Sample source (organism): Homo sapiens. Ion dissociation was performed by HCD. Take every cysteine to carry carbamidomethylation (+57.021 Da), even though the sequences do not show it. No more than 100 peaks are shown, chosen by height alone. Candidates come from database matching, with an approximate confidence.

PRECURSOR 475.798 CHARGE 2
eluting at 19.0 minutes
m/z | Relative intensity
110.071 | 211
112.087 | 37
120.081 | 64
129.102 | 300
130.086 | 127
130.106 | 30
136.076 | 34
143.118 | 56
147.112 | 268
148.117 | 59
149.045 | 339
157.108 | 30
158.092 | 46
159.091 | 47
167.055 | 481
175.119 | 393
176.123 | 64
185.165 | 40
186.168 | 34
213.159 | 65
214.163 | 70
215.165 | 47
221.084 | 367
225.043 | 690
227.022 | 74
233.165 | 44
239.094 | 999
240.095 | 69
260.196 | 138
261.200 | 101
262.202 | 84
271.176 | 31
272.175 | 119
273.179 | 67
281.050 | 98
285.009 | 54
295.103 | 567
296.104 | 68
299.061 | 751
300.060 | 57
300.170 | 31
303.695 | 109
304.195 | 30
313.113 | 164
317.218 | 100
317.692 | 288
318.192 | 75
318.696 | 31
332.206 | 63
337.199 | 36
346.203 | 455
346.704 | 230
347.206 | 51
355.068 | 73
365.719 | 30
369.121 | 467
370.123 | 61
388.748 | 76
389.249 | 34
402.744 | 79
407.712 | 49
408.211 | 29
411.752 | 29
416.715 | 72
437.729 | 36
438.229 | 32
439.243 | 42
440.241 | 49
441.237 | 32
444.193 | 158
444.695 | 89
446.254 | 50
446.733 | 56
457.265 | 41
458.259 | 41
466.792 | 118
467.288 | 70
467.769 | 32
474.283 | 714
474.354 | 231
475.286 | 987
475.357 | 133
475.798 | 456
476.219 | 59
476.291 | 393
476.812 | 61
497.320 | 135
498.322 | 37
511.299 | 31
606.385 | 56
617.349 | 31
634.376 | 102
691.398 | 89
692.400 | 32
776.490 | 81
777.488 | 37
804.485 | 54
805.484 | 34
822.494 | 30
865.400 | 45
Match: RVALGHGLK (confidence 99%)
Elemental formula: C42H75N15O10 | Calculated monoisotopic mass: 949.5821 Da | Explained intensity: 26% | Cleavages seen: 5 of 8 | Protein: FACT complex subunit SSRP1 (SSRP1, Q08945) | Neutral mass: 949.581 Da
Assigned peaks:
- imm(H), 110.071
- imm(R-NH3), 112.087
- y1-H2O, 129.102
- y1-NH3, 130.086
- y1-H2O 13C, 130.106
- y1, 147.112
- y1 13C, 148.117
- y2, 260.196
- y3, 317.218
- b6 2+, 317.692
- b6 2+ 13C, 318.192
- b6 2+ 13C2, 318.696
- b7-H2O 2+, 337.199
- b7 2+, 346.203
- b7 2+ 13C, 346.704
- b7 2+ 13C2, 347.206
- b8 2+, 402.744
- prec-H2O 2+, 466.792
- prec 2+, 475.798
- b5, 497.320
- b5 13C, 498.322
- y5, 511.299
- a6, 606.385
- b6-NH3, 617.349
- b6, 634.376
- b7, 691.398
- b7 13C, 692.400
- a8, 776.490
- a8 13C, 777.488
- b8, 804.485
- b8 13C, 805.484